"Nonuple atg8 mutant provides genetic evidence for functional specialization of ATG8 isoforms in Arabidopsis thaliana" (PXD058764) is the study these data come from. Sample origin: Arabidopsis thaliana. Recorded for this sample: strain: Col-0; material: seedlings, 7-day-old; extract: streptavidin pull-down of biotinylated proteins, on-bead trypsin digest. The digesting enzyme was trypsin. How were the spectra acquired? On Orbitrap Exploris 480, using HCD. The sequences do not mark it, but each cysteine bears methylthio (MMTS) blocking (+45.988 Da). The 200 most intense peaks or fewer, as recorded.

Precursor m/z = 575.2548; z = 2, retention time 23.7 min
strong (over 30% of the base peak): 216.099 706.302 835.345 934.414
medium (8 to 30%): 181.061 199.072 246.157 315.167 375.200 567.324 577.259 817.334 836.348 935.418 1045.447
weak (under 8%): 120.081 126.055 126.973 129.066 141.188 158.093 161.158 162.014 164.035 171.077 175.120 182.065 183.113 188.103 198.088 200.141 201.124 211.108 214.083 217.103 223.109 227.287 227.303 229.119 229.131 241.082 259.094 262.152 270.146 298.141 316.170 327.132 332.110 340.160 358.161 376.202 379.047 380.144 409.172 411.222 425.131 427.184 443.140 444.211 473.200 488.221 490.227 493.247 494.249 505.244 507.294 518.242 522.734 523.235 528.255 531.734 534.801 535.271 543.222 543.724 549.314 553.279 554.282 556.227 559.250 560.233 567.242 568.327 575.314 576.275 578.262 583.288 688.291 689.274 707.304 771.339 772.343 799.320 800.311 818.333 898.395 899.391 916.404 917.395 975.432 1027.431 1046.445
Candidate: SQVEESDEAR
Reliability: 0.99
Formula: C44H72N14O22; Monoisotopic mass: 1148.4946 Da; Intensity explained: 83%; Bond coverage: 8 of 9; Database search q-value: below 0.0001; Measured neutral mass: 1148.495 Da; Residues whose order the peaks leave open: S1-Q2
Ions assigned: 216.099 b2 | 934.414 y8 | 835.345 y7 | 706.302 y6 | 935.418 y8 isotope | 577.259 y5 | 836.348 y7 isotope | 375.200 y3 | 246.157 y2 | 199.072 b2-17 | 315.167 b3 | 1045.447 y9-17 | 817.334 y7-18 | 707.304 y6 isotope | 175.120 y1 | 188.103 a2 | 217.103 b2 isotope | 522.734 y9-18^2+ | 490.227 y4 | 688.291 y6-18 | 201.124 internal-VE-28 | 578.262 y5 isotope | 229.119 internal-VE | 818.333 y7-18 isotope | 1046.445 y9-17 isotope | 198.088 b2-18 | 298.141 b3-17 | 917.395 y8-17 | 916.404 y8-18 | 332.110 internal-ESD | 523.235 y9-18^2+ isotope | 158.093 y1-17 | 409.172 y7-18^2+ | 259.094 internal-EE | 444.211 b4 | 427.184 b4-17 | 473.200 y4-17 | 211.108 internal-VE-18 | 316.170 b3 isotope | 358.161 internal-VEE | 559.250 y5-18 | 229.131 y2-17 | 560.233 y5-17 | 376.202 y3 isotope | 556.227 b5-17 | 241.082 internal-EE-18 | 689.274 y6-17